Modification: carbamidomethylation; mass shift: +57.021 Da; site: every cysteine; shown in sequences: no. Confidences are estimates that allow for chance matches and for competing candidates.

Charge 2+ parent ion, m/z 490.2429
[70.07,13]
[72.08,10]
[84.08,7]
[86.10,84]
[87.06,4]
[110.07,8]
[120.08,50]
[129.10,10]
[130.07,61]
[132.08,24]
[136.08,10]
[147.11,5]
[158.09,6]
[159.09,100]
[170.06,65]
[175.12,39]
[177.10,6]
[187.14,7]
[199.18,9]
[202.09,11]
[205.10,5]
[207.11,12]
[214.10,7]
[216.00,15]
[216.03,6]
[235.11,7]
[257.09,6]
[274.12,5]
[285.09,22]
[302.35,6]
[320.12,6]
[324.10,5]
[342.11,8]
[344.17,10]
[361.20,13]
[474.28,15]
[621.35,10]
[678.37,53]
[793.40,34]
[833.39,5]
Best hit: WDGFLWR (prob. 0.99)
PTMs: none; Calculated monoisotopic mass: 978.4712 Da; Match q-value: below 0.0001; Source protein: GTA-1/SAM domain protein (QR46_0135, A0A132P0J8); Position in protein: 81-87; Species: Giardia duodenalis; Measured neutral mass: 978.471 Da
Assignments:
159.09 imm W
86.10 imm L/I
678.37 y5
120.08 imm F
175.12 y1
793.40 y6
474.28 y3
361.20 y2
621.35 y4
344.17 y2-NH3
320.12 internal DGF
158.09 y1-NH3
177.10 internal GF-CO
205.10 internal GF
274.12 a2

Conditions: Source organism: Giardia duodenalis assemblage B. Experimental condition: strain: WBC6; material: trophozoites; genotype: wild type (untransfected); medium: modified TYI-S-33. The proteins had been digested by trypsin. Acquired on Q Exactive HF with HCD.